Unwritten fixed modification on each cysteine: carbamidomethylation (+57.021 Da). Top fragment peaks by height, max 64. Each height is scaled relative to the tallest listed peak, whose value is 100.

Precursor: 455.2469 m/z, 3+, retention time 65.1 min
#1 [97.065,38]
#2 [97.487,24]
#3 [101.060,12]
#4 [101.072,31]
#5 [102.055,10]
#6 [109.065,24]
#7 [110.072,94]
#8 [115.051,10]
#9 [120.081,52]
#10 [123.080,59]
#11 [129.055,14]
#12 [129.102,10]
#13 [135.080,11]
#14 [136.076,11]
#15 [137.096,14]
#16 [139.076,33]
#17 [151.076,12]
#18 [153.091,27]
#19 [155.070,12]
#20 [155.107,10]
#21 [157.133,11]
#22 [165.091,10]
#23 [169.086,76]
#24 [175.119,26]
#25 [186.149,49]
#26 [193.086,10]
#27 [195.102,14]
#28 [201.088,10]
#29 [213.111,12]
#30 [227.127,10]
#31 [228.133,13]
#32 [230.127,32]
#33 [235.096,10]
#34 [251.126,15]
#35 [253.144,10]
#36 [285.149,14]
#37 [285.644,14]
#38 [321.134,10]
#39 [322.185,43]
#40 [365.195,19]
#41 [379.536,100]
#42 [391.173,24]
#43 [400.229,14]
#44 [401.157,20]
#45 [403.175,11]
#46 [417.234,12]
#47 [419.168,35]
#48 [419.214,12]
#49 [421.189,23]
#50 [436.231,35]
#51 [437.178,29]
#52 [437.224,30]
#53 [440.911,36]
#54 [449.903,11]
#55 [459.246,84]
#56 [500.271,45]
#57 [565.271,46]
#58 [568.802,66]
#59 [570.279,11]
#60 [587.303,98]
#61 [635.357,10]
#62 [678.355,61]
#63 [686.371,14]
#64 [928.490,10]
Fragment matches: 379.536 -> y9(3+), 587.303 -> y4, 110.072 -> Imm-H, 459.246 -> y3, 568.802 -> y9(2+), 678.355 -> b6, 120.081 -> Imm-F, 565.271 -> b5, 500.271 -> y8(2+), 322.185 -> y2, 436.231 -> b4, 230.127 -> y3(2+), 101.072 -> Imm-Q, 175.119 -> y1, 365.195 -> b3, 400.229 -> y6(2+), 285.644 -> y4-NH3(2+), 686.371 -> y5, 228.133 -> b2, 570.279 -> y4-NH3, 201.088 -> internal AE, 115.051 -> b1, 102.055 -> Imm-E, 928.490 -> y7
Candidates:
1. (carb)-ALHAELVQHFR, probability 0.99
Modified residues: carbamylation on the N-terminus
Formula: C61H94N20O16
Precursor mass error: +2.3 ppm
Share of listed intensity explained: 53%
From protein: Ankyrin repeat domain-containing protein SOWAHC (SOWAHC, Q53LP3)
Measured neutral mass: 1362.719 Da
Residues whose order the peaks leave open: none

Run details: The sample was prepared from Homo sapiens. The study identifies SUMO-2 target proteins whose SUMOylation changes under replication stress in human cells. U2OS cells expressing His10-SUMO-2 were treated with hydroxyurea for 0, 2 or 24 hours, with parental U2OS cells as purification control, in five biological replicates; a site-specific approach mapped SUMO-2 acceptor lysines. Proteins were subjected to digestion with trypsin. Note that fragmentation was by HCD.